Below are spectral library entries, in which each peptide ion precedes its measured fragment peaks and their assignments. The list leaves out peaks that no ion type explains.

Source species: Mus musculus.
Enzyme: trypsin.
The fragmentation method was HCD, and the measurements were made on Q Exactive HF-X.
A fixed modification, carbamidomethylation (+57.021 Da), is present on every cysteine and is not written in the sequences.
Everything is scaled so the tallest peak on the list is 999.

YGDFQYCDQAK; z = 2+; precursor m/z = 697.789
> 120.081 197 (imm. F)
> 129.103 626 (y1-H2O)
> 136.076 999 (imm. Y)
> 147.113 172 (y1)
> 193.097 104 (a2)
> 221.092 191 (b2)
> 336.119 512 (b3)
> 461.236 144 (y4)
> 621.267 253 (y5)
> 784.331 523 (y6)
> 895.363 156 (y7-NH3)
> 912.381 162 (y7)
> 1059.454 114 (y8)
> 1231.497 126 (y10)
How sure: almost certain

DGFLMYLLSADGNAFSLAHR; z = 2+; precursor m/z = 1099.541
> 120.081 562 (imm. F)
> 136.077 146 (imm. Y)
> 175.119 380 (y1)
> 312.180 267 (y2)
> 318.181 178 (internal GFL)
> 320.124 882 (b3)
> 383.216 243 (y3)
> 408.193 151 (internal LMY)
> 433.210 625 (b4)
> 564.250 319 (b5)
> 583.332 263 (y5)
> 727.307 320 (b6)
> 840.392 399 (b7)
> 972.512 658 (y9)
> 1087.521 600 (y10)
> 1158.563 461 (y11)
> 1159.571 615 (y11 isotope)
> 1245.606 999 (y12)
> 1358.678 838 (y13)
> 1359.688 843 (y13 isotope)
> 1471.748 261 (y14)
> 1472.762 429 (y14 isotope)
How sure: almost certain

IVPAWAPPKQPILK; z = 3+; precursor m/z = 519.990
> 129.102 309 (y1-H2O)
> 130.087 154 (y1-NH3)
> 141.102 207 (internal PA-CO)
> 147.113 309 (y1)
> 159.092 273 (imm. W)
> 169.097 266 (internal PA)
> 185.165 999 (a2)
> 213.160 345 (b2)
> 258.123 112 (internal AW)
> 260.197 124 (y2)
> 355.177 354 (internal PAW)
> 426.214 477 (internal PAWA)
> 449.271 468 (y12^3+)
> 460.800 415 (y8^2+)
> 470.333 153 (y4)
> 589.364 347 (y10^2+)
> 624.877 177 (y11^2+)
> 673.403 443 (y12^2+)
> 823.541 132 (y7)
> 920.593 722 (y8)
> 991.633 135 (y9)
How sure: almost certain